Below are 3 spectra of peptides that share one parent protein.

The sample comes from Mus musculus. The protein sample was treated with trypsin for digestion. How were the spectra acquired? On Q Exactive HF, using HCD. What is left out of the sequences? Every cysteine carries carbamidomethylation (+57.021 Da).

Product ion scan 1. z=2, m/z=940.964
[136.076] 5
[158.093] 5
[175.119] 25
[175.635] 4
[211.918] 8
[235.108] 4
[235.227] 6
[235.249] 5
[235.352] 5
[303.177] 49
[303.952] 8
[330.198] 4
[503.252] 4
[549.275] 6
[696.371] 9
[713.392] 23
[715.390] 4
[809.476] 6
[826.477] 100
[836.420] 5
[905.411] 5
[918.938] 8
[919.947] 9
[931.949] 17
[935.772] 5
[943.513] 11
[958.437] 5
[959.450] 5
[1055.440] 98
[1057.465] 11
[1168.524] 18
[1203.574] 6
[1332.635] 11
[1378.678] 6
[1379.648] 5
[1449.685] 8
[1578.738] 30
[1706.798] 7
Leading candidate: AYTGREFDDLPLAEQR
Est. probability: 99%
Ion assignments: y(1)+ = 175.12, y(2)+ = 303.18, y(4)+ = 503.25, y(6)+ = 713.39, y(7)+ = 826.48, y(11)+ = 1332.64, b(2)+ = 235.11, b(5)+ = 549.28, b(9)+ = 1055.44, b(10)+ = 1168.52, b(13)+ = 1449.69, b(14)+ = 1578.74, b(15)+ = 1706.80, y(1)-NH3+ = 158.09, y(6)-NH3+ = 696.37, prec-H2O++ = 931.95, Imm-Y = 136.08

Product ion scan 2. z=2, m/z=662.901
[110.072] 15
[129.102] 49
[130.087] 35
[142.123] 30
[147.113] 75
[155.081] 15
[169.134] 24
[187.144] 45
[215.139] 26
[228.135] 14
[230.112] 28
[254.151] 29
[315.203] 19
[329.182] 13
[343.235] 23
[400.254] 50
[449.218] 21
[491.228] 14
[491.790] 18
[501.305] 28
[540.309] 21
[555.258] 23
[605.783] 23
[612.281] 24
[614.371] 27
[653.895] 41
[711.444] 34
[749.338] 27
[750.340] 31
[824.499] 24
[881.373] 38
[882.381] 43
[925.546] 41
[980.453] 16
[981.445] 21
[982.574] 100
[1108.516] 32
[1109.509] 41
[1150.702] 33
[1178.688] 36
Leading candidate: VGTTRVPLTGPVK
Est. probability: 99%
Ion assignments: y(1)+ = 147.11, y(3)+ = 343.24, y(4)+ = 400.25, y(5)+ = 501.31, y(7)+ = 711.44, b(6)+ = 614.37, b(8)+ = 824.50, b(9)+ = 925.55, b(10)+ = 982.57, b(10)++ = 491.79, b(11)++ = 540.31, b(12)+ = 1178.69, y(1)-NH3+ = 130.09, y(11)-H2O+ = 1150.70, a(2)+ = 129.10, prec-H2O++ = 653.90, internal GP = 155.08, internal LT-CO = 187.14, internal LT = 215.14, internal GPV = 254.15

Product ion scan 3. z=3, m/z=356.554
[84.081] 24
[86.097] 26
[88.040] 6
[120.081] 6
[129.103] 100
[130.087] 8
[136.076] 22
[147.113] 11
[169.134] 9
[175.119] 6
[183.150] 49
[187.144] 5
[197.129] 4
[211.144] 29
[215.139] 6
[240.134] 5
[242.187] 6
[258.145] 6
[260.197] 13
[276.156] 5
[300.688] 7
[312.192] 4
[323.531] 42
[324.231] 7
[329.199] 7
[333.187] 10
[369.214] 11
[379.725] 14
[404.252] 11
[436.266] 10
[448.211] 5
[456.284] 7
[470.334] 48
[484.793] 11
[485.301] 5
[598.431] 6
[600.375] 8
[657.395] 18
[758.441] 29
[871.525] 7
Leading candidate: VPLTGPVKEK
Est. probability: 99%
Ion assignments: y(1)+ = 147.11, y(2)+ = 276.16, y(3)+ = 404.25, y(5)+ = 600.38, y(5)++ = 300.69, y(6)+ = 657.40, y(6)++ = 329.20, y(7)+ = 758.44, y(7)++ = 379.73, y(8)+ = 871.53, y(8)++ = 436.27, y(9)++ = 484.79, y(9)+++ = 323.53, b(2)+ = 197.13, y(1)-H2O+ = 129.10, y(1)-NH3+ = 130.09, y(2)-H2O+ = 258.15, a(2)+ = 169.13, internal PLT = 312.19, internal PLTG = 369.21, Imm-K-NH3 = 84.08, Imm-L/I = 86.10

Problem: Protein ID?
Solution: Sarcoplasmic/endoplasmic reticulum calcium ATPase 1 (Atp2a1, Q8R429).

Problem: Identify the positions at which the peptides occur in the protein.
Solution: VGTTRVPLTGPVK (530-542), VPLTGPVKEK (535-544), AYTGREFDDLPLAEQR (652-667).

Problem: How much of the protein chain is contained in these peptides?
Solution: 31 of 994 amino acid residues (3%).